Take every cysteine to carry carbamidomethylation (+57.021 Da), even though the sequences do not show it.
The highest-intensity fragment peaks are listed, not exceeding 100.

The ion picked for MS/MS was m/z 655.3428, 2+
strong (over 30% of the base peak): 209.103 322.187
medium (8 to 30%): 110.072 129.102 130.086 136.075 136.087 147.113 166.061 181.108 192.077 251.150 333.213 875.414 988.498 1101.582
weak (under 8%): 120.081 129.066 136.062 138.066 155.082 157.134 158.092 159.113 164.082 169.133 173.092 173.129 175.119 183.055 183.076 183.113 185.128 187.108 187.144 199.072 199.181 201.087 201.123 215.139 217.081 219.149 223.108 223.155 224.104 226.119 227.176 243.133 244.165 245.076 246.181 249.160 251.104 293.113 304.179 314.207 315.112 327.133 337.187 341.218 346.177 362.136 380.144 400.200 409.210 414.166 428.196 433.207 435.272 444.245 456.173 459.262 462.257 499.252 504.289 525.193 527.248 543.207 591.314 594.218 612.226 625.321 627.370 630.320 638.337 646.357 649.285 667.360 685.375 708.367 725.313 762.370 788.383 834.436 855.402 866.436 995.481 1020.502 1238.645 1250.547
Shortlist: {"AHLISYYESVK": "very strong, 99%"}
Formula: C61H92N14O18
Precursor error: -0.3 ppm
Matched intensity: 70%
Neutral mass: 1308.671 Da
Residues whose order the peaks leave open: none
Assignments: b2 (209.103) | b3 (322.187) | imm(H) (110.072) | imm(Y) (136.075) | a2 (181.108) | y1 (147.113) | y8 (988.498) | y1-H2O (129.102) | y9 (1101.582) | y3 (333.213) | y7 (875.414) | internal-HL (251.150) | y1-NH3 (130.086) | internal-YE (293.113) | internal-HL-CO (223.155) | y4 (462.257) | y5 (625.321) | b3-H2O (304.179) | internal-YES-H2O (362.136) | y2 (246.181) | y6 (788.383) | internal-SY (251.104) | internal-SYY (414.166) | b6-H2O (667.360) | y4-H2O (444.245) | internal-SYYE (543.207) | internal-YES (380.144) | b4 (435.272) | internal-IS-CO (173.129) | internal-LIS (314.207) | internal-IS (201.123) | internal-SV-CO (159.113) | internal-YY (327.133) | internal-ES (217.081) | internal-LI-CO (199.181) | y10 (1238.645) | internal-YYE (456.173) | internal-SY-CO (223.108) | internal-ISYY (527.248) | internal-LI (227.176) | internal-ES-H2O (199.072) | internal-SV (187.108) | b5-H2O (504.289) | internal-IS-H2O (183.113)

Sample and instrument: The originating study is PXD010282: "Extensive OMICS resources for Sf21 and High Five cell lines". The study's record names Spodoptera frugiperda and Trichoplusia ni. Sample details: strain: Sf21; material: cells; extract: tryptic peptides, high pH reversed-phase prefractionated; method: MaxQuant Andromeda peak list, HCD FTMS. Cleavage enzyme: trypsin. Processing: isotope clusters collapsed and converted to charge 1; other peaks left as measured.